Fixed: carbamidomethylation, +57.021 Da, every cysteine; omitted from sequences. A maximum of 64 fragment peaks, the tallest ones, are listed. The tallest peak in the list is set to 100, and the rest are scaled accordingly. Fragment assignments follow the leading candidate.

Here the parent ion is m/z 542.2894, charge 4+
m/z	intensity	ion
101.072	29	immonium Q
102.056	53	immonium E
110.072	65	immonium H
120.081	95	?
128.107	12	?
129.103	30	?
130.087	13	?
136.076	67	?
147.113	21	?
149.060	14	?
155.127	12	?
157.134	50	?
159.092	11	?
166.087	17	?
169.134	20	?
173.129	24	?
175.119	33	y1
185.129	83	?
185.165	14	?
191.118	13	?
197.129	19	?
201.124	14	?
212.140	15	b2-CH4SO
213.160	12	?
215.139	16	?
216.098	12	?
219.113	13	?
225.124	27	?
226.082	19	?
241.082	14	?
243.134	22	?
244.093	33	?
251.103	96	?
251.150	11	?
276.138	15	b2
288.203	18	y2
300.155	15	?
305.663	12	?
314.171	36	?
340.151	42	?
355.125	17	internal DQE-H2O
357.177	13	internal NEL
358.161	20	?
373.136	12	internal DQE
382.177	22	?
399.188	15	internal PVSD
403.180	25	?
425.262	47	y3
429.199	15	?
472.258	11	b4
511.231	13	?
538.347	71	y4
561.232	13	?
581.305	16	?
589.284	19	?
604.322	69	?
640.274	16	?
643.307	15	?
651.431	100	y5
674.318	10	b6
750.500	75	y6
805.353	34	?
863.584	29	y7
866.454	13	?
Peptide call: M(ox)KPVSDQEENELVILHLR
Reliability: 0.99
Chemical formula: C93H156N26O31S
Precursor error: +6.2 ppm
Share of listed intensity explained: 34%
Bond coverage: 10 of 17
Protein match: TBC1 domain family member 4 (TBC1D4, O60343)
Species: Homo sapiens
Measured neutral mass: 2165.128 Da

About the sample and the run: Organism of origin: Homo sapiens. Sample conditions: strain: HEK293; material: cells; method: SILAC labelling; fraction: 09. The enzyme used for digestion was trypsin. Fragmentation | HCD.